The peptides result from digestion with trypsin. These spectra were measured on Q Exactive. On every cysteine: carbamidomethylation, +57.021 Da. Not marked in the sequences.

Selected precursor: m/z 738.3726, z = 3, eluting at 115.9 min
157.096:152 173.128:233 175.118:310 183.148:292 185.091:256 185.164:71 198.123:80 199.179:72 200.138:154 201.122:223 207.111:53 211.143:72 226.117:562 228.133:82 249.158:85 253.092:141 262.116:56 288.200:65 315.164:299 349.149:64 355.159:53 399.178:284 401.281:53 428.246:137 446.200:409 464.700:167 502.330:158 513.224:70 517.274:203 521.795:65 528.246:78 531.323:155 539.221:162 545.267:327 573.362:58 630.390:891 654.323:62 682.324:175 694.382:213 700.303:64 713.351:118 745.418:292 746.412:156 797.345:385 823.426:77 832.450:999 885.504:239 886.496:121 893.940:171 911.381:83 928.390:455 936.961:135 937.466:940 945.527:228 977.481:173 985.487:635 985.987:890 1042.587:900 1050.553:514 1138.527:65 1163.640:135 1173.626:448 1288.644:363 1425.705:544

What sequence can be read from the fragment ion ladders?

The precursor at m/z 738.3726, charge 3+, has a neutral mass of 2212.096 Da.

y ladder, read from the C-terminal end, beginning with water plus a proton (19.018):
y1 175.118: +156.100 = R
y2 288.200: +113.082 = L/I
y3 401.281: +113.081 = L/I
y4 502.330: +101.049 = T
y5 573.362: +71.032 = A
y6 630.390: +57.028 = G
y7 745.418: +115.028 = D
y8 832.450: +87.032 = S
y9 945.527: +113.077 = L/I
y10 1042.587: +97.060 = P
y11 1173.626: +131.039 = M
y12 1288.644: +115.018 = D
y13 1425.705: +137.061 = H
Interval from the last y ion to the full peptide (MH+): 787.40 = a gap, not read here

Result: [gap 787.40]HDMPLSDGATLLR, incomplete where a mass is shown. I and L are not distinguished.

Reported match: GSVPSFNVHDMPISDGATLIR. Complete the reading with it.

The gap of 787.40 is GSVPSFNV, calculated 787.386.
Calculated mass 2212.095 Da; observed 2212.096 Da.

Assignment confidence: very strong, 99%
Explained peaks: 832.450 -> y8 | 1042.587 -> y10 | 630.390 -> y6 | 985.987 -> y18 2+ iso1 | 985.487 -> y18 2+ | 226.117 -> b3-H2O | 1425.705 -> y13 | 1173.626 -> y11 | 446.200 -> PSFN internal | 1288.644 -> y12 | 545.267 -> PSFNV internal | 175.118 -> y1 | 745.418 -> y7 | 183.148 -> PI-CO internal | 185.091 -> PS internal | 173.128 -> IS-CO internal | 945.527 -> y9 | 201.122 -> IS internal | 682.324 -> b13-H2O 2+ | 502.330 -> y4 | 157.096 -> PS-CO internal | 253.092 -> HD internal | 936.961 -> y17 2+ | 713.351 -> y13 2+ | 211.143 -> PI internal | 288.200 -> y2 | 521.795 -> y10 2+ | 349.149 -> SFN internal | 573.362 -> y5 | 262.116 -> FN internal | 401.281 -> y3